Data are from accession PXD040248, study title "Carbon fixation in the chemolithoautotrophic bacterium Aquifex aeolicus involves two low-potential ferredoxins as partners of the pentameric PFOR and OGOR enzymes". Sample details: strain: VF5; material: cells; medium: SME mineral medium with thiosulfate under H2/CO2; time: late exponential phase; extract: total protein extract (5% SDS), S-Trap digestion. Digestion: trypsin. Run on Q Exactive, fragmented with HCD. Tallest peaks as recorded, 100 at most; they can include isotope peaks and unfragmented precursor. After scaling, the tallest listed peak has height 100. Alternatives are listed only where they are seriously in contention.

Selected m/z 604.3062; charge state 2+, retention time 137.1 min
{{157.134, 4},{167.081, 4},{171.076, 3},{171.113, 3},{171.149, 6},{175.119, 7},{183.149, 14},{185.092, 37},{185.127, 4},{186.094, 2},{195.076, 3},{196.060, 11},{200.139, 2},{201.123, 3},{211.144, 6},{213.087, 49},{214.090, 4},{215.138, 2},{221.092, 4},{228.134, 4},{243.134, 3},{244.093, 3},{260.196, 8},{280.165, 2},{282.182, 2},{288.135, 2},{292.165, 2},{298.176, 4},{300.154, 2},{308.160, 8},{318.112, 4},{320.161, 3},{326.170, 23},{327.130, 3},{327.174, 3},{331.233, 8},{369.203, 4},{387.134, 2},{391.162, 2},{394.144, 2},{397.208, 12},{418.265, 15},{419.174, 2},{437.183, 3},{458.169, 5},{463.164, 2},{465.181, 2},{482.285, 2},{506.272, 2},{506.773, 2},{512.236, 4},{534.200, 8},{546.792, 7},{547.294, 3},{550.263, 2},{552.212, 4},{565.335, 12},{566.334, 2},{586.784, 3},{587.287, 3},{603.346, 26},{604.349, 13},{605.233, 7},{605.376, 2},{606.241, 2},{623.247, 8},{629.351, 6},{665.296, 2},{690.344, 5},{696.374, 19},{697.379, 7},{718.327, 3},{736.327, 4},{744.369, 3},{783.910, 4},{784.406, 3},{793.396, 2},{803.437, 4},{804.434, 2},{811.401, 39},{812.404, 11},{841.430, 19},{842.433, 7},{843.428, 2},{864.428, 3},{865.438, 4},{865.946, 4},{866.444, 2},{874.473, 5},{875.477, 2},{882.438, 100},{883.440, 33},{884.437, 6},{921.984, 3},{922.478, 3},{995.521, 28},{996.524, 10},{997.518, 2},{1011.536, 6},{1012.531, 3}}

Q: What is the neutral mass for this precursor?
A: (m/z − 1.00728) × 2 = 1206.598 Da.

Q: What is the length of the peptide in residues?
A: Residues: 11.

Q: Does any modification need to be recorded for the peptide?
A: No reportable modification.

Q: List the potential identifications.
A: DPIADMFSAIK
Estimated probability: 0.99

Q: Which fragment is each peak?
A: y8 882.44, b2 213.09, y7 811.40, a2 185.09, y8 iso1 883.44, y9 995.52, b3 326.17, y6 696.37, y4 418.27, PI-CO internal 183.15, b4 397.21, y5 565.34, y7 iso1 812.40, y9 iso1 996.52, b3-H2O 308.16, y2 260.20, y3 331.23, y10++ 546.79, y6 iso1 697.38, PI internal 211.14, y8 iso2 884.44, a3 298.18, b5 512.24, IA-CO internal 157.13, IA internal 185.13, b2 iso1 214.09, ADM internal 318.11, MFSA internal 437.18, y10++ iso1 547.29, y8-H2O 864.43, b2-H2O 195.08, b3 iso1 327.17, a2 iso1 186.09, ADMF internal 465.18, IAD internal 300.15, PIA internal 282.18, DMF internal 394.14, y5 iso1 566.33, y7-H2O 793.40

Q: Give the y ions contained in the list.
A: y2, y3, y4, y5, y6, y7, y8, y9 and y10.